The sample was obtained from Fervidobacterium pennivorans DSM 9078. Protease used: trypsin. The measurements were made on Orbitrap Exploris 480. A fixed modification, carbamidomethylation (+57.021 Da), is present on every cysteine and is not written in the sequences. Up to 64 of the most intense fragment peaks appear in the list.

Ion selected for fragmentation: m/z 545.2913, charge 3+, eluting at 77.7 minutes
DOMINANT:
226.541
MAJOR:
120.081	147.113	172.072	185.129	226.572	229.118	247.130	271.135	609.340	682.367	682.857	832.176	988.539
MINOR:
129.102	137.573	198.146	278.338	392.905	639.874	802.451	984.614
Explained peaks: 147.113 (y1 +K), 802.451 (y7), 988.539 (y8 +W), 682.367 (y11²⁺ +FEV), 172.072 (b2 +NG), 271.135 (b3 +V), 129.102 (y1-H2O), 120.081 (immonium F)
Sequence: NGVFEVWKEDGLLK
Conf.: very likely, 90%
Mods: none
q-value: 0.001
Protein's organism: Fervidobacterium pennivorans
Precursor neutral mass: 1632.852 Da